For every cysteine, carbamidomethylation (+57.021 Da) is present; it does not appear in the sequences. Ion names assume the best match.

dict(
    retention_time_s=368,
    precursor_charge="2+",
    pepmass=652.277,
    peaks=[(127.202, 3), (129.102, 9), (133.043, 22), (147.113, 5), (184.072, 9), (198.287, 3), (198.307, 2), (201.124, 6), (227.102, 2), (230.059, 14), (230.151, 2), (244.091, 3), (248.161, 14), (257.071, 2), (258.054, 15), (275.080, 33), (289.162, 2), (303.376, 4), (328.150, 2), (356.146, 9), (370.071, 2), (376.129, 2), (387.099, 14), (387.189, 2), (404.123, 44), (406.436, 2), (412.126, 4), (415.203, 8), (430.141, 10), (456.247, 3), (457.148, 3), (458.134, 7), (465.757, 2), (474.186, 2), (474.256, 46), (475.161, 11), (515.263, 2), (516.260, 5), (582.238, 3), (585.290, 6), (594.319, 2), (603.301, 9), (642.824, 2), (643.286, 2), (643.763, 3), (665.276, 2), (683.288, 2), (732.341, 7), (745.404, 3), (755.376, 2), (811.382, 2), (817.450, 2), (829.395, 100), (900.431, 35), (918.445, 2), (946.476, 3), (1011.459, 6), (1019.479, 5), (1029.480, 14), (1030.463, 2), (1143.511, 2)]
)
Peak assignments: {"147.113": "y(1)", "248.161": "y(2)", "474.256": "y(4)", "603.301": "y(5)", "732.341": "y(6)", "829.395": "y(7)", "415.203": "y(7)^2", "900.431": "y(8)", "1029.480": "y(9)", "1143.511": "y(10)", "275.080": "b(2)", "404.123": "b(3)", "475.161": "b(4)", "129.102": "y(1)-18", "230.151": "y(2)-18", "456.247": "y(4)-18", "585.290": "y(5)-18", "811.382": "y(7)-18", "1011.459": "y(9)-18", "257.071": "b(2)-18", "258.054": "b(2)-17", "387.099": "b(3)-17", "457.148": "b(4)-18", "458.134": "b(4)-17", "133.043": "a(1)", "376.129": "a(3)", "643.763": "precursor-17^2", "227.102": "int(PE)", "244.091": "int(NE)", "328.150": "int(PET)", "356.146": "int(PEE)", "582.238": "int(PEEPE)", "683.288": "int(PEEPET)"}
First choice: CNEAPEEPETK
Posterior probability: 0.99
Modified residues: only the fixed ones
Formula: C52H82N14O23S
Share of listed intensity explained: 81%
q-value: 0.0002

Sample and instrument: Enzyme used for proteolysis: trypsin. The peptide ions were fragmented by HCD.